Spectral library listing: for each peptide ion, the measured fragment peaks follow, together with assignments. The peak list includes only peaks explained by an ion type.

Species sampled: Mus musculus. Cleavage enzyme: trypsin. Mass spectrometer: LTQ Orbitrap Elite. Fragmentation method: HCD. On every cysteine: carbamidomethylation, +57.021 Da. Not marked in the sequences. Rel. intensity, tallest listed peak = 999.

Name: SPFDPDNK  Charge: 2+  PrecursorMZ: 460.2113
Mz:120.081; abundance:999; ann:imm. F
Mz:129.102; abundance:164; ann:y1-H2O
Mz:130.086; abundance:42; ann:y1-NH3
Mz:147.113; abundance:72; ann:y1
Mz:157.097; abundance:249; ann:a2
Mz:185.092; abundance:142; ann:b2
Mz:244.129; abundance:57; ann:y2-NH3
Mz:261.156; abundance:245; ann:y2
Mz:314.150; abundance:42; ann:b3-H2O
Mz:327.131; abundance:65; ann:internal-PDN
Mz:328.115; abundance:62; ann:internal-DPD
Mz:360.156; abundance:124; ann:internal-PFD
Mz:376.182; abundance:46; ann:y3
Mz:447.188; abundance:57; ann:b4
Mz:455.227; abundance:32; ann:y4-H2O
Mz:456.209; abundance:44; ann:y4-NH3
Mz:473.236; abundance:347; ann:y4
Mz:572.234; abundance:36; ann:internal-PFDPD
Mz:588.264; abundance:62; ann:y5
Mz:735.330; abundance:83; ann:y6
Conf.: 0.99